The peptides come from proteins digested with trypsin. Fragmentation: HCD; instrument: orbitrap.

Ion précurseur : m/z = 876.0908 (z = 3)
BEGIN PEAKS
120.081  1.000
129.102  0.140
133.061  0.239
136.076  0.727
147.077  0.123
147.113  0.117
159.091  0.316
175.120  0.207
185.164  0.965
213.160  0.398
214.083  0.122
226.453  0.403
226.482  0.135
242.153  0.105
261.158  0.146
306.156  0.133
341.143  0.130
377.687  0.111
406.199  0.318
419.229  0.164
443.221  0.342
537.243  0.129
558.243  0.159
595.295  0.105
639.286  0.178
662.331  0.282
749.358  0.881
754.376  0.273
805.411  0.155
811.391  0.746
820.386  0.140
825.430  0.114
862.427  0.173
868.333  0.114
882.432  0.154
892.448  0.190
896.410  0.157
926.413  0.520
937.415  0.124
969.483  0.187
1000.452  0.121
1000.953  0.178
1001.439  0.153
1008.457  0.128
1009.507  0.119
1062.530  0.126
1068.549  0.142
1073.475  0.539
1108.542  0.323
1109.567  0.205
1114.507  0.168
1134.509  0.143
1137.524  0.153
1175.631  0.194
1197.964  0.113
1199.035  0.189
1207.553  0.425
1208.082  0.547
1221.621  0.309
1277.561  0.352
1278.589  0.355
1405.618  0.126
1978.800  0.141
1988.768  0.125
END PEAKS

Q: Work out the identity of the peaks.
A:
ion	m/z
y1	175.120
y2	306.156
y3	443.221
y4	558.243
y6	754.376
y6++	377.687
y7	811.391
y7++	406.199
y8	926.413
y9	1073.475
y9++	537.243
y11	1277.561
y11++	639.286
y12	1405.618
y17++	1000.452
y19++	1114.507
y21++	1207.553
b2	213.160
b10	1108.542
y21-NH3++	1199.035
a2	185.164
Imm-F	120.081
y17++ 13C	1000.953

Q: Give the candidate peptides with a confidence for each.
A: IVSVDLHTDQIQGFFDGPVDHMR
Confidence: secure

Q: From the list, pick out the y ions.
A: y1, y2, y3, y4, y6, y7, y8, y9, y11, y12, y17, y19 and y21.

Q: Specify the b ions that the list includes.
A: b2 and b10.